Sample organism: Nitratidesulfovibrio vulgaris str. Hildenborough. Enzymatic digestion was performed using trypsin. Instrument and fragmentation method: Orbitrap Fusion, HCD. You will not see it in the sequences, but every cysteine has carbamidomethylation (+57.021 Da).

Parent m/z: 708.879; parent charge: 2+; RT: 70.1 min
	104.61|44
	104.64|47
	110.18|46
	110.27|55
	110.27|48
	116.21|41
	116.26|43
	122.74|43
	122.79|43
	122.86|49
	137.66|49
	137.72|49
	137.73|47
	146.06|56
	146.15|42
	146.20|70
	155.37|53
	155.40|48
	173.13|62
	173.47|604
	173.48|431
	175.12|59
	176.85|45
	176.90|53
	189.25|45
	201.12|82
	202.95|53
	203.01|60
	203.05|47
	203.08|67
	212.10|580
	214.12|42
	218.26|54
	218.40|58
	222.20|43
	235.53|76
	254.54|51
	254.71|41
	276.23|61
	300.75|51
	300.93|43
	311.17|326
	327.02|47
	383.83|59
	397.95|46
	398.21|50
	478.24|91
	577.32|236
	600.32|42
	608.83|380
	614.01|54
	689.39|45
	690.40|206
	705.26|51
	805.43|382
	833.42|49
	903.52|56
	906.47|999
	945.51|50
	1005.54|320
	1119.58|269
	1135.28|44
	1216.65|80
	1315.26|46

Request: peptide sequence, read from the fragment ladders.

Taking the precursor at m/z 708.879 with its charge of 2+, we get a neutral mass of 1415.743 Da.

y series (read from the C-terminus; start 19.018, water plus a proton):
y1 175.12: +156.10 = R
y ion 478.24: +303.12 = possibly M(+15.99) + R
y ion 577.32: +99.08 = V
y ion 690.40: +113.08 = L/I
y ion 805.43: +115.03 = D
y ion 906.47: +101.04 = T
y ion 1005.54: +99.07 = V
y ion 1119.58: +114.04 = N
y ion 1216.65: +97.07 = P
From the last y ion up to MH+: 200.10 = possibly L/I + S, or T + V

Combined: {200.10}PNVTDLV{303.12}R. These steps give only the mass of each gap. L stands for leucine or isoleucine, which have the same mass.

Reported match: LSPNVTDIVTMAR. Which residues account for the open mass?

200.10: LS, 200.116 by calculation
303.12: TMA, 303.125 by calculation
Total: 1415.744 Da calculated, 1415.743 Da from the precursor.

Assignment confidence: 99%
Explained peaks: y1 (175.12), y4 (478.24), y5 (577.32), y6 (690.40), y7 (805.43), y8 (906.47), y9 (1005.54), y10 (1119.58), y11 (1216.65), y11^2 (608.83), b2 (201.12), y11-NH3^2 (600.32), a2 (173.13), internal-PN (212.10), internal-NV (214.12), internal-PNV (311.17), internal-SPNV (398.21)